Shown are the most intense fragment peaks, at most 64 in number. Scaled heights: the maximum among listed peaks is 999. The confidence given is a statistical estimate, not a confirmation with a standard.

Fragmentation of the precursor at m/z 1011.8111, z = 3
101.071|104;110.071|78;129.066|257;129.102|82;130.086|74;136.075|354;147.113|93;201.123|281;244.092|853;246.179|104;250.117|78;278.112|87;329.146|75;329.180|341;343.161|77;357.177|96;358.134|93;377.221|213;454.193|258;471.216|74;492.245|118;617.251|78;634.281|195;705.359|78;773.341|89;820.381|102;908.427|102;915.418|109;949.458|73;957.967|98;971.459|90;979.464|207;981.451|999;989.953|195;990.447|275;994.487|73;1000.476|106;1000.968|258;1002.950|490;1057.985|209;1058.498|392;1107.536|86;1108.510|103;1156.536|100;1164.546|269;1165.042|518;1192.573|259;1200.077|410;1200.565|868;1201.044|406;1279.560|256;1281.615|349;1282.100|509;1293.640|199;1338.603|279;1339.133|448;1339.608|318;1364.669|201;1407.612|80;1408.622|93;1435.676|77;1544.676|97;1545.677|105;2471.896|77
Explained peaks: 147.113 -> y1; 246.179 -> y2; 377.221 -> y3; 492.245 -> y4; 705.359 -> y6; 820.381 -> y7; 1279.560 -> y11; 1407.612 -> y12; 1544.676 -> y13; 915.418 -> y16²⁺; 1000.476 -> y18²⁺; 1057.985 -> y19²⁺; 1107.536 -> y20²⁺; 1200.077 -> y22²⁺; 1281.615 -> y23²⁺; 1338.603 -> y24²⁺; 129.066 -> b2; 244.092 -> b3; 357.177 -> b4; 471.216 -> b5; 634.281 -> b6; 1164.546 -> b22²⁺; 129.102 -> y1-H2O; 130.086 -> y1-NH3; 454.193 -> b5-NH3; 617.251 -> b6-NH3; 101.071 -> a2; 329.180 -> a4; 329.146 -> internal-NVD; 343.161 -> internal-DIN; 110.071 -> immonium H; 136.075 -> immonium Y; 1165.042 -> b22²⁺ isotope; 1408.622 -> y12 isotope; 1545.677 -> y13 isotope
Peptide: GADINYANVDGLTALHQAC[Carbamidomethyl]IDDNVDMVK selected as M+1
Confidence in the match: 0.90
Share of listed intensity explained: 47%; Backbone bonds with an ion: 18 of 27; From protein: Protein phosphatase 1 regulatory subunit 12A (PPP1R12A, O14974); Location: 63-90; Species: Homo sapiens; Neutral mass: 3032.411 Da (M+1 peak)

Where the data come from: Organism(s): Homo sapiens. The sample: fraction: 05. The peptides result from digestion with trypsin. Fragmentation = HCD.